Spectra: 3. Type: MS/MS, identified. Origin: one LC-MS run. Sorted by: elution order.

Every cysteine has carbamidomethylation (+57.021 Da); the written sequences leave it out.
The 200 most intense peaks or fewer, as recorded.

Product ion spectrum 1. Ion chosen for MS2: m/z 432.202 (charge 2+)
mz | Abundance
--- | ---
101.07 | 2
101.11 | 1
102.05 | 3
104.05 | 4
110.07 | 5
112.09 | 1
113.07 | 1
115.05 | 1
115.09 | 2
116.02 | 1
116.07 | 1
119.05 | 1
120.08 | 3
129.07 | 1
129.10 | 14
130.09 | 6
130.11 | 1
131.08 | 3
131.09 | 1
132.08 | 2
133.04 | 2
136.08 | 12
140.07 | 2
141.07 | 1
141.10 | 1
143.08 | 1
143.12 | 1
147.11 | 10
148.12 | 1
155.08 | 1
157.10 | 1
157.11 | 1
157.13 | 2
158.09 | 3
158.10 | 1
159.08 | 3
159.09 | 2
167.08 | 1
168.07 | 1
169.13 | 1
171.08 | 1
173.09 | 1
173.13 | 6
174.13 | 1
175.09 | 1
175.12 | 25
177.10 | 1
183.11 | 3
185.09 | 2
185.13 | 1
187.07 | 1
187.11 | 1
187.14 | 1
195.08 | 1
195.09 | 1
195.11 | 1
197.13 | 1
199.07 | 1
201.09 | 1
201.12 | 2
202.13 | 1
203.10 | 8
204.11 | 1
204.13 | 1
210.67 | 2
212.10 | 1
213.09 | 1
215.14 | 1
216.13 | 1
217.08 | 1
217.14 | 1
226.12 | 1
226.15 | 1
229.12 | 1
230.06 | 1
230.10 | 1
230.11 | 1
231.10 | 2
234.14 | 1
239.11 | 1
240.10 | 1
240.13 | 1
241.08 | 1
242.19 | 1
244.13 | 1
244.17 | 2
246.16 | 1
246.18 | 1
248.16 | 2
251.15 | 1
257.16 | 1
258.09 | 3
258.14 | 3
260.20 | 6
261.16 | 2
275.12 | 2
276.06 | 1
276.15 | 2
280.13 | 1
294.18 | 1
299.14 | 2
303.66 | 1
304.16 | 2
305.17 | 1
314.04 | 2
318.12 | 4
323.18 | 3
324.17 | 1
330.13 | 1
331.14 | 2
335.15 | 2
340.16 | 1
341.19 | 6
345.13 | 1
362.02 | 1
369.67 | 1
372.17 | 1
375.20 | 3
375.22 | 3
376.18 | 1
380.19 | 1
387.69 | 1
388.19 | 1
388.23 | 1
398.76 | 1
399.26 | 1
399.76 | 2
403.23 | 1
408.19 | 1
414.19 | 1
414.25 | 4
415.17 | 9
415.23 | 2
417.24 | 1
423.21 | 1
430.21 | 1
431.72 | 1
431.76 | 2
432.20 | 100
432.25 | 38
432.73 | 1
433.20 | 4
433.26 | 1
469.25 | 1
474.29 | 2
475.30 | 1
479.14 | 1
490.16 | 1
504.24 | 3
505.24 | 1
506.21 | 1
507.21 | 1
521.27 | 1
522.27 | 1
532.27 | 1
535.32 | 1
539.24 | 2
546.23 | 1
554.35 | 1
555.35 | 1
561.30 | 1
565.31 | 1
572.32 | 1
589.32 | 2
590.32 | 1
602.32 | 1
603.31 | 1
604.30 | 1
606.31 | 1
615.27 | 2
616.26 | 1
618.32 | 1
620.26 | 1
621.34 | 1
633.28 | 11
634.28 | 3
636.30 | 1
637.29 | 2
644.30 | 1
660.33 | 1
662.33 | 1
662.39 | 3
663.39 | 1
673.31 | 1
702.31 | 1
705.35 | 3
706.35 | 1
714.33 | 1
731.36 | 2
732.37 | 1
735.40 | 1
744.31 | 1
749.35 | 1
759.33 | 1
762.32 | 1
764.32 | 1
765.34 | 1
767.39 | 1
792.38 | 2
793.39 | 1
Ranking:
#1 NCDVDLK - 90%
Calculated mass: 862.3855 Da; Source protein: Macrophage-expressed gene 1 protein-like (LOC116305527, A0A6P8IZG6); Protein positions: 41-47
Peak identities: {"101.11": "Imm-K", "129.10": "y1-H2O", "130.09": "y1-NH3", "130.11": "y1-H2O isotope", "131.09": "y1-NH3 isotope", "133.04": "Imm-C(cam)", "147.11": "y1", "148.12": "y1 isotope", "242.19": "y2-H2O", "260.20": "y2", "375.22": "y3", "432.20": "precursor++", "474.29": "y4", "475.30": "y4 isotope", "589.32": "y5", "590.32": "y5 isotope", "749.35": "y6"}

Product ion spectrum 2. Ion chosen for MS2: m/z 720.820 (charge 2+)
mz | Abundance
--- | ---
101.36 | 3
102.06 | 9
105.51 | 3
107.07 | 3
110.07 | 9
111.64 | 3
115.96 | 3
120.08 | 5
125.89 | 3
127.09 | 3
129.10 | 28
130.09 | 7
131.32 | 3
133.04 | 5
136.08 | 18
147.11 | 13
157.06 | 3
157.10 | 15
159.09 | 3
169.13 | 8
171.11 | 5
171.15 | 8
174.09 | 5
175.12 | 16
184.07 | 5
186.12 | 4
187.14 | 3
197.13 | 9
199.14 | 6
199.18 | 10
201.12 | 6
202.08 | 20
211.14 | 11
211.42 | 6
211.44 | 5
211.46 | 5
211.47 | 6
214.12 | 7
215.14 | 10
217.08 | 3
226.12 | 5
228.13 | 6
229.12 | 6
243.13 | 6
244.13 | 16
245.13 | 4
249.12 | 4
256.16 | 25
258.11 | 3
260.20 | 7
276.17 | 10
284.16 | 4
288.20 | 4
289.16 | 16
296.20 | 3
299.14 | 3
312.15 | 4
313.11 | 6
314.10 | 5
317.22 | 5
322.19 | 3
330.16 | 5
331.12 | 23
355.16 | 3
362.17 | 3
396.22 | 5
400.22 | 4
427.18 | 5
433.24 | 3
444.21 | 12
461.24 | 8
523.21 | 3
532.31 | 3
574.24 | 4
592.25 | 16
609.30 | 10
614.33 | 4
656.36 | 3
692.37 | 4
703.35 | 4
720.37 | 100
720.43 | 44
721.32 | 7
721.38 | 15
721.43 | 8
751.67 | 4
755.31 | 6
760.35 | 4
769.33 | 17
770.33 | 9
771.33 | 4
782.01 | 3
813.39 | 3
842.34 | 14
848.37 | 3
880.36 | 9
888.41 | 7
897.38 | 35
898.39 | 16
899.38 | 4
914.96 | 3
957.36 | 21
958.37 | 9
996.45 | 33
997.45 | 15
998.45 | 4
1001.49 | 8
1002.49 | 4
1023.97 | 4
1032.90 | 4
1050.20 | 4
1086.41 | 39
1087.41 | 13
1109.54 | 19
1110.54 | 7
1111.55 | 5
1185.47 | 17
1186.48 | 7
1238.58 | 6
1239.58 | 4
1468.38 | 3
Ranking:
#1 GVVVEDSYGMDGGR - 90%
Calculated mass: 1439.6351 Da; Source protein: Decapping nuclease (LOC116308787, A0A6P8J4Y9); Protein positions: 325-338
Peak identities: {"102.06": "Imm-E", "129.10": "a2", "136.08": "Imm-Y", "157.10": "b2", "175.12": "y1", "256.16": "b3", "289.16": "y3", "574.24": "y6-H2O", "592.25": "y6", "755.31": "y7", "842.34": "y8", "888.41": "b9-H2O", "957.36": "y9", "958.37": "y9 isotope", "1086.41": "y10", "1087.41": "y10 isotope", "1185.47": "y11", "1186.48": "y11 isotope"}

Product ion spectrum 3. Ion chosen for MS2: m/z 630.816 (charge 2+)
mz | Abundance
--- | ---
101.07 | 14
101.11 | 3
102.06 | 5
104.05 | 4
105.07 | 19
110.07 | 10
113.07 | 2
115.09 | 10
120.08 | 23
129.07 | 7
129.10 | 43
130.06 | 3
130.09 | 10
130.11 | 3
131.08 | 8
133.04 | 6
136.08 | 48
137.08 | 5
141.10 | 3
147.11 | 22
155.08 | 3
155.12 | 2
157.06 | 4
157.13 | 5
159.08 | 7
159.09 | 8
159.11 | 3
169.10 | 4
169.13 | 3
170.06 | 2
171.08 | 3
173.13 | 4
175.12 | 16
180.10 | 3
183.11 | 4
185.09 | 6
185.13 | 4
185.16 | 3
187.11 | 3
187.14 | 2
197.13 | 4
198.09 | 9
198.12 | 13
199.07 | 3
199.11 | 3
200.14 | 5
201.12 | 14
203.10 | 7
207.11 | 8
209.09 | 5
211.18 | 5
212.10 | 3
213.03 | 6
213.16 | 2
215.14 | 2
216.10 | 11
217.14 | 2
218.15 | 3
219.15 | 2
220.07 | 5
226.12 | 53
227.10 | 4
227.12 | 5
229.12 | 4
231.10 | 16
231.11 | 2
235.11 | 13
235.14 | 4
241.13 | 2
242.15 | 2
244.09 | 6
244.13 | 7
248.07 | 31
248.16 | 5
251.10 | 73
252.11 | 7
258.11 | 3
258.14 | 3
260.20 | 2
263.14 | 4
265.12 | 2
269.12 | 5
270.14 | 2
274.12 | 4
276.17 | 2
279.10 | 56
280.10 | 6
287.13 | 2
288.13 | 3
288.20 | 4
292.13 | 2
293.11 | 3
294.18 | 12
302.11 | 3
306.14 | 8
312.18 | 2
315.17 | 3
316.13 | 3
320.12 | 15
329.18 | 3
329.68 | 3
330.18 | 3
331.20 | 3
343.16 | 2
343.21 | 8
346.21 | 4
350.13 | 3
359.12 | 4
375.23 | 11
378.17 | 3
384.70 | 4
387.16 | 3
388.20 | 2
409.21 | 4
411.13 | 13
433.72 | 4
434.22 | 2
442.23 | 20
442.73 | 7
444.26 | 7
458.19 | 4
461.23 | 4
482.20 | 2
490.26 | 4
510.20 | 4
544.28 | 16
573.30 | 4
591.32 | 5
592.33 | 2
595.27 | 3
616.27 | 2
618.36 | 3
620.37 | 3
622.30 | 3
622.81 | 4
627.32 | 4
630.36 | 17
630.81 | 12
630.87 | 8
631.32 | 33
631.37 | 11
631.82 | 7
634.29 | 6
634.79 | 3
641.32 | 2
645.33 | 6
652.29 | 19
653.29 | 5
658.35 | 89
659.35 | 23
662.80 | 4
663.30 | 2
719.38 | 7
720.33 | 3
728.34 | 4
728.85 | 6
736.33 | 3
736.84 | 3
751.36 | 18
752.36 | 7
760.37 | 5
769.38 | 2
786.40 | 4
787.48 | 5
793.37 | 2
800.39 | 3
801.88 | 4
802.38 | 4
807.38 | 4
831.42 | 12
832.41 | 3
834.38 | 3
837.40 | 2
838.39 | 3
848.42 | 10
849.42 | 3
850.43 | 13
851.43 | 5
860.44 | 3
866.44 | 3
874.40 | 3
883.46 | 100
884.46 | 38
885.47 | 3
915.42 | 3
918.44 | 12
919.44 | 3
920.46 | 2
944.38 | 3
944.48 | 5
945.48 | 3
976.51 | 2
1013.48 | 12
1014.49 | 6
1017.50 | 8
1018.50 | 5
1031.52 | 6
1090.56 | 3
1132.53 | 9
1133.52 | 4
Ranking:
#1 KDWADALDQAK - 90%
#2 DYVPQPADVTR - 5%
More than one peptide fits the precursor and some of the fragments.
Calculated mass: 1259.6146 Da
Peak identities (best match): {"101.07": "Imm-Q", "101.11": "a1", "129.10": "y1-H2O", "130.09": "y1-NH3", "130.11": "y1-H2O isotope", "147.11": "y1", "159.09": "Imm-W", "200.14": "y2-H2O", "201.12": "y2-NH3", "218.15": "y2", "226.12": "b2-H2O", "227.10": "b2-NH3", "227.12": "b2-H2O isotope", "244.13": "b2", "329.18": "y3-NH3", "346.21": "y3", "461.23": "y4", "616.27": "b5", "622.30": "precursor-NH3++", "622.81": "precursor-NH3++ isotope", "630.81": "precursor++", "760.37": "y7", "800.39": "b7", "831.42": "y8", "832.41": "y8 isotope", "915.42": "b8", "1017.50": "y9", "1018.50": "y9 isotope", "1132.53": "y10", "1133.52": "y10 isotope"}
Another precursor seems to contribute: GASAFSDYNKEQFTPAR/3 at m/z 630.30, with b2 129.07, y1 175.12, b3 216.10, b4 287.13, y3 343.21, y4 444.26, y5 591.32, y6 719.38, y7 848.42, y8 976.51, y9 1090.56

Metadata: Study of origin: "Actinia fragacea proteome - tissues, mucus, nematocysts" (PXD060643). The sample under study is from Actinia fragacea. Sample conditions: material: nematocysts; extract: SDT buffer protein extract, trypsin digest. Proteins were cut into peptides with trypsin. Which instrument? Q Exactive HF.